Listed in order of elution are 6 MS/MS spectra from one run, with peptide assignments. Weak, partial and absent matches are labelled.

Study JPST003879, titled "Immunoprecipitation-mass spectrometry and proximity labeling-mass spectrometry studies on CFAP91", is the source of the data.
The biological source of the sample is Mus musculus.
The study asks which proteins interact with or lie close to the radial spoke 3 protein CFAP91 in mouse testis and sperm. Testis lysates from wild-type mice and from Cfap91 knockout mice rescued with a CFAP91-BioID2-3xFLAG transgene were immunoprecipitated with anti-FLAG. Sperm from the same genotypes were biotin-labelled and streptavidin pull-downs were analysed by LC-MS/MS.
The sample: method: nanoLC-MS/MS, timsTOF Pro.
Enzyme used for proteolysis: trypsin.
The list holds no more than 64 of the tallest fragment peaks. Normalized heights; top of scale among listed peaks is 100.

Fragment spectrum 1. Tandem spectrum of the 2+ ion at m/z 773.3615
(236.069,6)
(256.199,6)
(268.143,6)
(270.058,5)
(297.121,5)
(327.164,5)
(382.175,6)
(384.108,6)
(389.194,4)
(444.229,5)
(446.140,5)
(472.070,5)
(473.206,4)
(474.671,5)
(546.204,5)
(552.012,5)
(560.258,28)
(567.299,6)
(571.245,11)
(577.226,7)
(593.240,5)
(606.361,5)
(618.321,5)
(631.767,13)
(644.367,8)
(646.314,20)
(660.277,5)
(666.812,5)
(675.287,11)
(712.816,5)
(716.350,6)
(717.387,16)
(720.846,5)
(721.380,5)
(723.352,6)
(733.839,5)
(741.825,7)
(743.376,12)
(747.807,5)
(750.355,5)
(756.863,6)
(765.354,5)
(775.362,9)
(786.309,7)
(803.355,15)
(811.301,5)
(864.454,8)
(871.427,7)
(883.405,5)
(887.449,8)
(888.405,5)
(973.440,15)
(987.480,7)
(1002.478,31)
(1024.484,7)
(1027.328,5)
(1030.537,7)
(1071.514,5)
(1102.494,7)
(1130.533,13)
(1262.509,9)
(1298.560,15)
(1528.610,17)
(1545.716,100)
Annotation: y4 at 560.258, y5 at 675.287, y6 at 803.355, y8 at 973.440, y9 at 1102.494, y10 at 1262.509, y10^2 at 631.767, b3 at 444.229, b6 at 743.376, b7 at 871.427, y6-NH3 at 786.309, a2 at 256.199, p at 1545.716
Proposed peptides:
1. (cam)-LLC(cam)EGLQDPQC(cam)R: 70%
2. another sequence or form: 30%

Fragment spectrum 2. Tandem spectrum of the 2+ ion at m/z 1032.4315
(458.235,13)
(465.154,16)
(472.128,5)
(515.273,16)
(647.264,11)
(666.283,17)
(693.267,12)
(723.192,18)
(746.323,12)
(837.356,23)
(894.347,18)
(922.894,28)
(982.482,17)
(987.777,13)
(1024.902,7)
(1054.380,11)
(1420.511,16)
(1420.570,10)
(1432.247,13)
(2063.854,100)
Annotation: y4 at 458.235, y9 at 982.482, b3 at 465.154, b5 at 693.267, b11 at 1420.570, p at 2063.854
Proposed peptides:
1. (cam)-YDEDIDNC(cam)PLQEGPGER: 40%
2. another sequence or form: 60%

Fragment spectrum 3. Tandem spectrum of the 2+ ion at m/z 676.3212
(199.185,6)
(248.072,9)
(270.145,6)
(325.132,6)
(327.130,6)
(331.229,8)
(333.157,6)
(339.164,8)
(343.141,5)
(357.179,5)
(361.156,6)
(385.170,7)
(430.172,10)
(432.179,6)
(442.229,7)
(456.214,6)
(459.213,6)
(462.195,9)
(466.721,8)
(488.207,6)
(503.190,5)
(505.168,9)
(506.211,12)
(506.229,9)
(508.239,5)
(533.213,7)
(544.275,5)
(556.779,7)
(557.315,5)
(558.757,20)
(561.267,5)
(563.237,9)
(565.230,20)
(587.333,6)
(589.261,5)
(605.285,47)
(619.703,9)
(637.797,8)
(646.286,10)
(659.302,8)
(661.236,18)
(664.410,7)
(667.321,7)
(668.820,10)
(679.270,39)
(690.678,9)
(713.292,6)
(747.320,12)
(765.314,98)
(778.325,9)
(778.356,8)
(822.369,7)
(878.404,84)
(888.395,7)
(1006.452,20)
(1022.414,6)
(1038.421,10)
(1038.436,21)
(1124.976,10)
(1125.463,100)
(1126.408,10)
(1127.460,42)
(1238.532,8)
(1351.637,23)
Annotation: y4 at 506.229, y5 at 605.285, y6 at 765.314, y7 at 878.404, y8 at 1038.436, y9 at 1125.463, y9^2 at 563.237, y10 at 1238.532, b5 at 587.333, y4-H2O at 488.207, y6-H2O at 747.320, p-H2O^2 at 667.321, p at 1351.637, SC(cam) internal at 248.072, ISC(cam)-H2O internal at 343.141, ISC(cam) internal at 361.156
Proposed peptides:
1. IISC(cam)LC(cam)VSEDR: 99%
Mods: carbamidomethylation on C4 and carbamidomethylation on C6 | Theoretical neutral mass: 1350.6272 Da | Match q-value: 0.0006 | Protein: Cilia- and flagella-associated protein 251 (Cfap251, E9Q743)

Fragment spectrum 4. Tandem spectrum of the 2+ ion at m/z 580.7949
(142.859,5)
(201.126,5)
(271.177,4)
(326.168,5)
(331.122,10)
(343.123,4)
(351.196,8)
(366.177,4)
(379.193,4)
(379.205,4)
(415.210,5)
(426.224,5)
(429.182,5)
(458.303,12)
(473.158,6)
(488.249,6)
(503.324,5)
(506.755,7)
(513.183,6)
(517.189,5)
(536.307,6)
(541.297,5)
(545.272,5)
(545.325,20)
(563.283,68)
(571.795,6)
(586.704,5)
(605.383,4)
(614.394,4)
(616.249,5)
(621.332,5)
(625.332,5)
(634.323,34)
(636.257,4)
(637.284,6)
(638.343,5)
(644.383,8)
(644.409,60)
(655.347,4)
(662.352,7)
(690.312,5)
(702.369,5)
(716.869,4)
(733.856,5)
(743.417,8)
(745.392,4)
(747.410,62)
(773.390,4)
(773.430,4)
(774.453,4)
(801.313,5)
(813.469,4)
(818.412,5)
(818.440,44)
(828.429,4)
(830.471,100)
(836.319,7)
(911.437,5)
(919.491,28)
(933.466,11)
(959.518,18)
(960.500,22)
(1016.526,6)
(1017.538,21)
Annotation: y4 at 458.303, y6 at 644.409, y8 at 830.471, y9 at 959.518, y10 at 1016.526, b3 at 331.122, b5 at 517.189, b6 at 616.249, y2-NH3 at 271.177, p-H2O^2 at 571.795
Proposed peptides:
1. (cam)-SGEGEVSGLLR: 85%
2. another sequence or form: 15%
Mods: carbamidomethylation on the N-terminus | Theoretical neutral mass: 1159.5833 Da | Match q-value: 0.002 | Protein: Transcription intermediary factor 1-beta (Trim28, Q62318)

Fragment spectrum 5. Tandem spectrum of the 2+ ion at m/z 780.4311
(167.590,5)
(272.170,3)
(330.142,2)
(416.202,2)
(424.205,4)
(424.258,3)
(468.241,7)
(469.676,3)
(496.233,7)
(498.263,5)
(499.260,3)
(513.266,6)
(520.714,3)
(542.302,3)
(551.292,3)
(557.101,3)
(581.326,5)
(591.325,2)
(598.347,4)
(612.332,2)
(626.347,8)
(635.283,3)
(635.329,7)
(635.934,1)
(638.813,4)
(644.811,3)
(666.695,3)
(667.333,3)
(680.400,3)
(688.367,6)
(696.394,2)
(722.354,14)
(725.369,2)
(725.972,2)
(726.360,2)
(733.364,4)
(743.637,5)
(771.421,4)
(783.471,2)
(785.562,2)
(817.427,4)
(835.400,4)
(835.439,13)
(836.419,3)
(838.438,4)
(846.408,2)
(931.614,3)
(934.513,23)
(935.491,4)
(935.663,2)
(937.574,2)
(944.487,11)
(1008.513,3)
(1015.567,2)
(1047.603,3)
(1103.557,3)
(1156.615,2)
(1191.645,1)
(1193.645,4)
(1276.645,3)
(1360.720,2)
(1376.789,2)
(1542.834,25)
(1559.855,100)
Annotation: y2 at 272.170, y4 at 498.263, y5 at 635.329, y6 at 722.354, y7 at 835.439, y8 at 934.513, y9 at 1047.603, y10^2 at 581.326, y11 at 1276.645, y12^2 at 688.367, b5 at 513.266, b6 at 626.347, b11 at 1191.645, y7-H2O at 817.427, b5-NH3 at 496.233, p-H2O^2 at 771.421, p at 1559.855
Proposed peptides:
1. ALVDNIVISHEPPR: 99%
Mods: none | Theoretical neutral mass: 1558.8467 Da | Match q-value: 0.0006 | Protein: Cilia- and flagella-associated protein 251 (Cfap251, E9Q743)

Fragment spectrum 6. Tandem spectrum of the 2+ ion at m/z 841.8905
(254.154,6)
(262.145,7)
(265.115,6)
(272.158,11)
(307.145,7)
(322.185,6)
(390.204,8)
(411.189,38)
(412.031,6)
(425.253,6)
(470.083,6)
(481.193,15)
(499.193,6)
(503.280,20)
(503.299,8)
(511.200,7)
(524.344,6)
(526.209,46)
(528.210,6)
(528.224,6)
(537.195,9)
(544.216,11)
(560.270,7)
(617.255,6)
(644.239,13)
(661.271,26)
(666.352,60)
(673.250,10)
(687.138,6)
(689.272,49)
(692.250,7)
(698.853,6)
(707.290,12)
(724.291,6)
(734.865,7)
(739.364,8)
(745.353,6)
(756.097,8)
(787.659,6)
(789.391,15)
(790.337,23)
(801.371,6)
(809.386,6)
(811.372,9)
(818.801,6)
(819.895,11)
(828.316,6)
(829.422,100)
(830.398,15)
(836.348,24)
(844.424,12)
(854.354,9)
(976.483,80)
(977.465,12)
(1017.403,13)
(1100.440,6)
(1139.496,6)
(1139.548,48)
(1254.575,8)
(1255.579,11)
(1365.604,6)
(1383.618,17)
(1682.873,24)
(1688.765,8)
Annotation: y4 at 503.299, y5 at 666.352, y6 at 829.422, y7 at 976.483, y8 at 1139.548, y9 at 1254.575, y10 at 1383.618, b4 at 544.216, b5 at 707.290, b6 at 854.354, b7 at 1017.403, y10-H2O at 1365.604, b3-H2O at 411.189, b4-H2O at 526.209, b5-H2O at 689.272, b6-H2O at 836.348, a2 at 272.158, y9 isotope at 1255.579
Proposed peptides:
1. (cam)-ELEDYFYYSQIR: 40%
2. E(cam)LEDYFYYSQIR: 25%
3. another sequence or form: 35%
The peaks do not settle the modification site.